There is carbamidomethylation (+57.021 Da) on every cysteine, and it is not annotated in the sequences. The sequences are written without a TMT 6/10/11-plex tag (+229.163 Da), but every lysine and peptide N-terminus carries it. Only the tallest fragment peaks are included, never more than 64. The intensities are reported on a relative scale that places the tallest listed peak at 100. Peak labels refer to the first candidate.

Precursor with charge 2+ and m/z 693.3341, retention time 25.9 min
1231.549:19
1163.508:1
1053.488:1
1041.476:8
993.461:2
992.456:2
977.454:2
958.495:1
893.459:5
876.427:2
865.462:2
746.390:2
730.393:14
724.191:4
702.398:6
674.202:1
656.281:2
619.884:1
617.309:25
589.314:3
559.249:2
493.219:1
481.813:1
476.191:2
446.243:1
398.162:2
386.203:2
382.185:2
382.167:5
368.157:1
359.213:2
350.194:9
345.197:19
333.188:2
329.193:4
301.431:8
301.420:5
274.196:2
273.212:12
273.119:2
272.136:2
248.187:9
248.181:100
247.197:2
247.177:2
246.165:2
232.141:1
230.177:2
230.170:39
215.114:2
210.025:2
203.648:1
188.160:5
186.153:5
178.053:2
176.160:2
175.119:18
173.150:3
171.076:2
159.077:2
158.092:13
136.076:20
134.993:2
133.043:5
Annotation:
133.04  imm C(cam)
136.08  imm Y
158.09  y1-NH3
175.12  y1
215.11  y2-NH3
230.17  cleaved tag
232.14  y2
273.12  internal TGN
333.19  y3
345.20  b1
386.20  internal TGNL
446.24  b2
476.19  y4-NH3
493.22  y4
589.31  a4
617.31  b4
656.28  y5
702.40  a5
730.39  b5
865.46  a6
876.43  b6-NH3
893.46  b6
1041.48  y9
1053.49  b7
Match: DTGNLYCTGR
P(correct): 90%
Competing matches: none
Modifications: only the fixed ones | Calculated monoisotopic mass: 1384.6608 Da | Error: -5.2 ppm | Share of listed intensity explained: 45% | Cleavages seen: 8 of 9 | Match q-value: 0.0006 | From protein: Desmocollin-2 (Dsc2, P55292) | Taxon: Mus musculus

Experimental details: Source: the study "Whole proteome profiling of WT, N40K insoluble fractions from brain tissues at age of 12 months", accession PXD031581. The sample was taken from Mus musculus. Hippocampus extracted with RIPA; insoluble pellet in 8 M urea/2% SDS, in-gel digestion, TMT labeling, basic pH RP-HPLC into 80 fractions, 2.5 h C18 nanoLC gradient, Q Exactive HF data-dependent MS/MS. Protease for the digest: trypsin. MS/MS on Q Exactive HF, fragmentation by HCD.